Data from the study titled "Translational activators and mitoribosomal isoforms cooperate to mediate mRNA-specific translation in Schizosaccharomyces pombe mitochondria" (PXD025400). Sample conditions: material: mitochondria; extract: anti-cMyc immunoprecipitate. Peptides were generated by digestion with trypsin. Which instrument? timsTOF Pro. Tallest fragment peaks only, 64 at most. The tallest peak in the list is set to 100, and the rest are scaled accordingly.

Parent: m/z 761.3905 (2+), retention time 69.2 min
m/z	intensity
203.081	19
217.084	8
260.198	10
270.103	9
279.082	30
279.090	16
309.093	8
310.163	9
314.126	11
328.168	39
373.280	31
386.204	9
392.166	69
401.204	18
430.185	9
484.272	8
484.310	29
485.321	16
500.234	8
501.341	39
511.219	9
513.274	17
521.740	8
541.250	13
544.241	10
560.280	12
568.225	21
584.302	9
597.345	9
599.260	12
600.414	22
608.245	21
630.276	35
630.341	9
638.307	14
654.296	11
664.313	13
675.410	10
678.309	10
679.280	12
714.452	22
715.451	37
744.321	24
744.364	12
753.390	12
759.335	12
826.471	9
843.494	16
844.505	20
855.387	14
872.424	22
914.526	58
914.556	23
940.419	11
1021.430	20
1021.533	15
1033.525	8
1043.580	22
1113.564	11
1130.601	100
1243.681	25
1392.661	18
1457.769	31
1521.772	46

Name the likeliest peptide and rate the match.
M[Oxidation]MLSEAENVQILK
Certainty: 85%
Lower-ranked matches: MM[Oxidation]LSEAENVQILK (10%)

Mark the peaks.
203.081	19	none
217.084	8	int. SE
260.198	10	y2
270.103	9	none
279.082	30	b2
279.090	16	none
309.093	8	none
310.163	9	none
314.126	11	none
328.168	39	b3-CH4SO
373.280	31	y3
386.204	9	none
392.166	69	b3
401.204	18	int. LSEA
430.185	9	none
484.272	8	none
484.310	29	y4-NH3
485.321	16	none
500.234	8	none
501.341	39	y4
511.219	9	none
513.274	17	none
521.740	8	none
541.250	13	none
544.241	10	b5-CH4SO
560.280	12	none
568.225	21	none
584.302	9	none
597.345	9	none
599.260	12	none
600.414	22	y5
608.245	21	b5
630.276	35	none
630.341	9	none
638.307	14	none
654.296	11	none
664.313	13	none
675.410	10	none
678.309	10	none
679.280	12	b6
714.452	22	y6
715.451	37	none
744.321	24	b7-CH4SO
744.364	12	none
753.390	12	none
759.335	12	none
826.471	9	y7-NH3
843.494	16	y7
844.505	20	none
855.387	14	none
872.424	22	none
914.526	58	y8
914.556	23	none
940.419	11	none
1021.430	20	b9
1021.533	15	none
1033.525	8	none
1043.580	22	y9
1113.564	11	y10-NH3
1130.601	100	y10
1243.681	25	y11
1392.661	18	none
1457.769	31	none
1521.772	46	precursor

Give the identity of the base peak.
m/z 1130.601 is assigned as y10, that is, the last 10 residues (SEAENVQILK), charge 1+.

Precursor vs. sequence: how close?
Computed m/z 761.3862, giving +5.6 ppm error.